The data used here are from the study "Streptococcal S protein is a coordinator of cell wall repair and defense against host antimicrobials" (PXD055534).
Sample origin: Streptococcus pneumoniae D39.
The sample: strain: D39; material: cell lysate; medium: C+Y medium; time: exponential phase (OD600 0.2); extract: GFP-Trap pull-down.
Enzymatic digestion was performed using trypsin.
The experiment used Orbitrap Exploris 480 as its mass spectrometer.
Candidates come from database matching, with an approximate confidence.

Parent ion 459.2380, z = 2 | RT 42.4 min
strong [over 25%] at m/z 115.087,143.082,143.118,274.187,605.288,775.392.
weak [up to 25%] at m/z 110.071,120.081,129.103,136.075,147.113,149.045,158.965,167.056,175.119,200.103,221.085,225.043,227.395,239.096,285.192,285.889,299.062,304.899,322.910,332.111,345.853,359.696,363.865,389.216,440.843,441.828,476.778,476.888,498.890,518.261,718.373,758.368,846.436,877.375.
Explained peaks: y1 +R 175.119, y2 +V 274.187, y3 +D 389.216, y4 +E 518.261, y5 +S 605.288, y6 +I 718.373, y6^2+ 359.696, y7 +G 775.392, y8 +A 846.436, b2 +AA 143.082, b3 +G 200.103, y7-17 758.368, a2 115.087, int(SED) 332.111
Hits:
#1 AAGISEDVR - 0.99
PTMs: none; Formula: C37H64N12O15; Theoretical neutral mass: 916.4614 Da; Mass error: +0.0 ppm; Intensity explained: 56%; Organism: Streptococcus pneumoniae; Neutral mass: 916.461 Da; Order not shown by the fragments: none